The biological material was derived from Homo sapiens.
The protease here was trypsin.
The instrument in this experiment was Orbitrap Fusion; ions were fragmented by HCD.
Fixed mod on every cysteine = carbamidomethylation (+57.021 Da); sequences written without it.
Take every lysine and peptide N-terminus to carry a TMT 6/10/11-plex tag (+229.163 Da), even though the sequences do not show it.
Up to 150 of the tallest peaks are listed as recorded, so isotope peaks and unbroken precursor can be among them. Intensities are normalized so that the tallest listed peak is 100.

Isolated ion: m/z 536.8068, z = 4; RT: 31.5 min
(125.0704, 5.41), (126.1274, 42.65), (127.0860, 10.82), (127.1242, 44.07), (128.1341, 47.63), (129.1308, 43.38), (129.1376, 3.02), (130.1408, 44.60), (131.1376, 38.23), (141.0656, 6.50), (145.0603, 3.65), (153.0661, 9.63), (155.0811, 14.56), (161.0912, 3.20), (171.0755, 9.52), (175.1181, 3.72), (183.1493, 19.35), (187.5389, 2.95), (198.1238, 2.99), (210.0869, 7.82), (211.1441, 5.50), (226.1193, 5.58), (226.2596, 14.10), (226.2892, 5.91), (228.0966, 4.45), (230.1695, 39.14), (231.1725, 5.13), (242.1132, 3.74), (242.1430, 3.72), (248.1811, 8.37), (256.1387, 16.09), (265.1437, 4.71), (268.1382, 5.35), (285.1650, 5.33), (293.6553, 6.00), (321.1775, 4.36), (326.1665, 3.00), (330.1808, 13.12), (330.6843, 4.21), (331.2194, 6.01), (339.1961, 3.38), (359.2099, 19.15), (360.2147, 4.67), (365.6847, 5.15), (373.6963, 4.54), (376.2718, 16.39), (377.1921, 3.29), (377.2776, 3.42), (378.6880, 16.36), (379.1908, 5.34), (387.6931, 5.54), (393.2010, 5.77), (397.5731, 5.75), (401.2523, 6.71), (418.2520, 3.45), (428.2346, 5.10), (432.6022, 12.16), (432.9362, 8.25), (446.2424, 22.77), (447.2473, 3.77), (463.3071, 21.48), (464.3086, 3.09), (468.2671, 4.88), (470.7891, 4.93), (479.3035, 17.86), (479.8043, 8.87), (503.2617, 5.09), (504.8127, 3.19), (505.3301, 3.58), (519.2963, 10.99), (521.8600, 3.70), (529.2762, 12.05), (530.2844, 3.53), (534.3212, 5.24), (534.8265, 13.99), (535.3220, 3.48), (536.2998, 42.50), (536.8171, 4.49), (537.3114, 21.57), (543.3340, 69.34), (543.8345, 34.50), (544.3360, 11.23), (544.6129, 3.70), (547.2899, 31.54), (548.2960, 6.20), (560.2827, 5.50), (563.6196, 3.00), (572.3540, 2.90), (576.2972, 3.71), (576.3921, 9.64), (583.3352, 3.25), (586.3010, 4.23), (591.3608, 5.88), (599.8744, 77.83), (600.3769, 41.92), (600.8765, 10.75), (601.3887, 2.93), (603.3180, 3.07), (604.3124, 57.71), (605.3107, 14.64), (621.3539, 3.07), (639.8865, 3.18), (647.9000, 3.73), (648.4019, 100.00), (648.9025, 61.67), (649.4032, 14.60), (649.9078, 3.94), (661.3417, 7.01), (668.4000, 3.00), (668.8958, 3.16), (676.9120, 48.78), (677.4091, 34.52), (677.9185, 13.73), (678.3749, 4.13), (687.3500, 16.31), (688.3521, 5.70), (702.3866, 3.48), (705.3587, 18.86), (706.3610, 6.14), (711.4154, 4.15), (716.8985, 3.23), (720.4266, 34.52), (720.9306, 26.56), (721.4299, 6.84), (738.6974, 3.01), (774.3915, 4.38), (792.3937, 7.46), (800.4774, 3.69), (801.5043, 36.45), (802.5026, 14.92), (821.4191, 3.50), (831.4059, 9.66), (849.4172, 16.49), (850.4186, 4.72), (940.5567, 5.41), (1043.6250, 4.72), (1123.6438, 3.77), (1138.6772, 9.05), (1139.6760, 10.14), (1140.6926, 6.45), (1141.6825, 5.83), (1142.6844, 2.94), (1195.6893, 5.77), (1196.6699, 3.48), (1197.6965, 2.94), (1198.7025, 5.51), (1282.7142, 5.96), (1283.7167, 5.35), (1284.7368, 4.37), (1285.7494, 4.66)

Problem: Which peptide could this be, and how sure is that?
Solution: ESTGTSGPLQRPQLSK
Confidence in the match: 99%

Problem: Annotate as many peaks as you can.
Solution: 126.1274 -> reporter ion | 127.0860 -> internal-GP-CO | 127.1242 -> reporter ion | 128.1341 -> reporter ion | 129.1308 -> reporter ion | 129.1376 -> reporter ion | 130.1408 -> reporter ion | 131.1376 -> reporter ion | 145.0603 -> internal-SG | 155.0811 -> internal-GP | 183.1493 -> internal-PL-CO | 198.1238 -> internal-PQ-CO | 211.1441 -> internal-PL | 226.1193 -> internal-PQ | 230.1695 -> whole tag | 231.1725 -> whole tag 13C | 242.1132 -> internal-SGP | 285.1650 -> internal-QR | 331.2194 -> a1+ | 359.2099 -> b1+ | 360.2147 -> b1+ 13C | 376.2718 -> y1+ | 377.2776 -> y1+ 13C | 401.2523 -> y5++ | 418.2520 -> a2+ | 428.2346 -> b2-H2O+ | 432.6022 -> y9+++ | 432.9362 -> y9+++ 13C | 446.2424 -> b2+ | 447.2473 -> b2+ 13C | 463.3071 -> y2+ | 464.3086 -> y2+ 13C | 470.7891 -> y6-NH3++ | 479.3035 -> y6++ | 479.8043 -> y6++ 13C | 519.2963 -> a3+ | 529.2762 -> b3-H2O+ | 530.2844 -> b3-H2O+ 13C | 534.3212 -> y7-H2O++ | 534.8265 -> y7-NH3++ | 543.3340 -> y7++ | 543.8345 -> y7++ 13C | 544.3360 -> y7++ 13C2 | 547.2899 -> b3+ | 548.2960 -> b3+ 13C | 576.3921 -> y3+ | 586.3010 -> b4-H2O+ | 591.3608 -> y8-NH3++ | 599.8744 -> y8++ | 600.3769 -> y8++ 13C | 600.8765 -> y8++ 13C2 | 604.3124 -> b4+ | 605.3107 -> b4+ 13C | 639.8865 -> y9-NH3++ | 648.4019 -> y9++ | 648.9025 -> y9++ 13C | 649.4032 -> y9++ 13C2 | 649.9078 -> y9++ 13C3 | 668.4000 -> y10-NH3++ | 668.8958 -> y10-NH3++ 13C | 676.9120 -> y10++ | 677.4091 -> y10++ 13C | 687.3500 -> b5-H2O+ | 688.3521 -> b5-H2O+ 13C | 705.3587 -> b5+ | 706.3610 -> b5+ 13C | 711.4154 -> y11-H2O++ | 720.4266 -> y11++ | 720.9306 -> y11++ 13C | 721.4299 -> y11++ 13C2 | 792.3937 -> b6+ | 801.5043 -> y5+ | 802.5026 -> y5+ 13C | 821.4191 -> a7+ | 831.4059 -> b7-H2O+ | 849.4172 -> b7+ | 850.4186 -> b7+ 13C

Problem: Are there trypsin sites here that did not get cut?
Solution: None.

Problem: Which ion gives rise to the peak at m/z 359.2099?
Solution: You are looking at b1+ at m/z 359.2099, which corresponds to the first residue (E), charge 1+.